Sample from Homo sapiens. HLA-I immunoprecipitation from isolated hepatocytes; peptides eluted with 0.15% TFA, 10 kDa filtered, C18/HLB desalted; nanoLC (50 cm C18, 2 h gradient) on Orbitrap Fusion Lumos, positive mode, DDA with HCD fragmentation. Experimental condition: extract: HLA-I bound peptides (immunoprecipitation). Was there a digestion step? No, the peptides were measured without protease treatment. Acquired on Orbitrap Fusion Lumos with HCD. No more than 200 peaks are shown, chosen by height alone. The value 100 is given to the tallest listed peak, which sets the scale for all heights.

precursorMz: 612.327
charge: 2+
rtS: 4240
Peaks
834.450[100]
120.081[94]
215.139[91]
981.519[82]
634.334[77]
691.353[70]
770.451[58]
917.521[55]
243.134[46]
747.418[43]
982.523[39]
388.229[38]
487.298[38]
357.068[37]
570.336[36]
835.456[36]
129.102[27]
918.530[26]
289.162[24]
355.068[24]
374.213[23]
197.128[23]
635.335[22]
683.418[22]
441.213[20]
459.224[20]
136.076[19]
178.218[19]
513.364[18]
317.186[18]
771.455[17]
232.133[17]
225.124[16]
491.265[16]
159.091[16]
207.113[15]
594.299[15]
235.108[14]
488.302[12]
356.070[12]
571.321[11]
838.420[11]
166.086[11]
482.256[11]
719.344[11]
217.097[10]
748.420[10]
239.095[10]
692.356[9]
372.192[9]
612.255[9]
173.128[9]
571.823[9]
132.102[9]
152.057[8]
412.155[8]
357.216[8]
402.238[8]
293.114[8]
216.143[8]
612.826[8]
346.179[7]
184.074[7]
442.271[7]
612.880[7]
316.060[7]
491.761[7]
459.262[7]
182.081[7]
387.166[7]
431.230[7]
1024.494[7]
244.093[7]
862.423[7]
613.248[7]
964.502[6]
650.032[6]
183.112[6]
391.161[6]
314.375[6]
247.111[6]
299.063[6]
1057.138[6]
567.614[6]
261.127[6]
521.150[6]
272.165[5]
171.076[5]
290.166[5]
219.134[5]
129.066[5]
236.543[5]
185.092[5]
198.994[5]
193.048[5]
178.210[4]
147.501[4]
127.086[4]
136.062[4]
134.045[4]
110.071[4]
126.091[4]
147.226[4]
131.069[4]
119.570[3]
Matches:
#1 ELFSLM(ox)VVNR - 99%
Modified residues: oxidation on M6 | Formula: C54H90N14O16S | Theoretical neutral mass: 1222.6380 Da | Species: Homo sapiens | Stretches of unproven order: E1-L2, N9-R10
Identified fragments: y2 = 289.16, y3 = 388.23, y4 = 487.30, y5 = 634.33, y6 = 747.42, y6 2+ = 374.21, y7 = 834.45, y8 = 981.52, y8 2+ = 491.27, b2 = 243.13, y5-CH4SO = 570.34, y6-CH4SO = 683.42, y7-CH4SO = 770.45, y8-CH4SO = 917.52, y8-CH4SO 2+ = 459.26, y8-H2O 2+ = 482.26, b2-H2O = 225.12, b3-H2O = 372.19, b4-H2O = 459.22, b6-H2O = 719.34, a2 = 215.14, internal FS-CO = 207.11, internal FS-H2O = 217.10, internal FS = 235.11, internal M(ox)V = 247.11, internal LM(ox) = 261.13, internal M(ox)VV = 346.18, imm. F = 120.08, a2 isotope = 216.14, y2 isotope = 290.17, y4 isotope = 488.30, y8 2+ isotope = 491.76, y5 isotope = 635.34, y6 isotope = 748.42, y7-CH4SO isotope = 771.46, y7 isotope = 835.46, y8-CH4SO isotope = 918.53, y8 isotope = 982.52